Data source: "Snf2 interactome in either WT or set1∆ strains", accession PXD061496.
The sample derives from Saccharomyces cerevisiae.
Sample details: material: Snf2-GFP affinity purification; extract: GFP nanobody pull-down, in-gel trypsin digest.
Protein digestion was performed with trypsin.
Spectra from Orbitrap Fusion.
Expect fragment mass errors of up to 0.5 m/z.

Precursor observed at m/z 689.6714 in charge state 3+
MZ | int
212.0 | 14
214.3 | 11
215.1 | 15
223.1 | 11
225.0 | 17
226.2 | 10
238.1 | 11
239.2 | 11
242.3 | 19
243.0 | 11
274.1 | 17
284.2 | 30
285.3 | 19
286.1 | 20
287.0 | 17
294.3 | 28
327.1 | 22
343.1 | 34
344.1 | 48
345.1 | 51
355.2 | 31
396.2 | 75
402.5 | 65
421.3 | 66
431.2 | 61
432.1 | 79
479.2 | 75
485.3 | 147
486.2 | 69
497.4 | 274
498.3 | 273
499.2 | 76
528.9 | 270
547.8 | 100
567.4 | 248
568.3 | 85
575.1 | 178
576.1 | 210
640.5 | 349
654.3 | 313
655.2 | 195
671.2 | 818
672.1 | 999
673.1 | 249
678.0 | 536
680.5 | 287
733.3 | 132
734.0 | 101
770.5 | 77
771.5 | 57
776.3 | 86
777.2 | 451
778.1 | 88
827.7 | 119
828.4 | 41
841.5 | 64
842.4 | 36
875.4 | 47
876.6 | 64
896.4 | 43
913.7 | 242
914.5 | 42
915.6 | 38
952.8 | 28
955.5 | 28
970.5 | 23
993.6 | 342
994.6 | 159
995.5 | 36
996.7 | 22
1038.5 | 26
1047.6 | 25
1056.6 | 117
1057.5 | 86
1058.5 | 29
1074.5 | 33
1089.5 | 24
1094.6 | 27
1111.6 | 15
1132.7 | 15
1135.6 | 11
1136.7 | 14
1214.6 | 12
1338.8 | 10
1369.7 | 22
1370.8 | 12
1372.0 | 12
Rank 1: QLGN(+0.98)TSSVANTPSEIPDAHK
Chance of being right: 85%
Competing matches: nothing close
Matched intensity: 39%; Taxon: Saccharomyces cerevisiae; Observed mass: 2065.992 Da
Annotation: 355.2 y3 +AHK, 567.4 y5 +PD, 680.5 y6 +I, 896.4 y8 +SE, 993.6 y9 +P, 1094.6 y10 +T, 547.8 y10^2+, 640.5 y12^2+ +AN, 733.3 y14^2+ +SV, 777.2 y15^2+ +S, 827.7 y16^2+ +T, 913.7 y18^2+ +GN(+0.98), 1074.5 b11, 396.2 b4-H2O, 770.5 b8-H2O, 841.5 b9-H2O, 955.5 b10-H2O, 1056.6 b11-H2O, 528.9 b11-H2O^2+, 1369.7 b14-H2O, 497.4 y9^2+ or b5-H2O, 568.3 y5 M+1, 994.6 y9 M+1, 1057.5 b11-H2O M+1, 1370.8 b14-H2O M+1